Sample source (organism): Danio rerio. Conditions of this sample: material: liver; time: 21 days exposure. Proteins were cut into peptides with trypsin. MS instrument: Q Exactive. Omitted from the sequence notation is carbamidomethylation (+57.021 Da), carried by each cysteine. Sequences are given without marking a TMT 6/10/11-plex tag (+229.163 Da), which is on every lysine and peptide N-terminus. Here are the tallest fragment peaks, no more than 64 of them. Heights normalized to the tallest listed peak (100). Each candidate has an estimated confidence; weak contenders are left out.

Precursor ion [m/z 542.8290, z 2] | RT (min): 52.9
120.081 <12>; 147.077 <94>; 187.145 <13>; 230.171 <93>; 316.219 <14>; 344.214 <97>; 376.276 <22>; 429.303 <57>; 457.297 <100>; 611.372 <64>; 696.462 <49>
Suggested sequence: NIPGITLQ [98%]
Chemical formula: C46[13C]4H86N11[15N]O14; Explained intensity: 84%; Backbone bonds with an ion: 4 of 7; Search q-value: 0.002; Protein: Ribosomal protein L4 (rpl4, Q7ZW95); Residues: 223-230; Organism: Danio rerio; Specificity: one end was not made by the enzyme; Residues the ladder does not order: P3-G4, I5-L7
Peak identities:
m/z 147.08: y(1)
m/z 230.17: intact tag
m/z 316.22: a(1)
m/z 344.21: b(1)
m/z 429.30: a(2)
m/z 457.30: b(2)
m/z 611.37: b(4)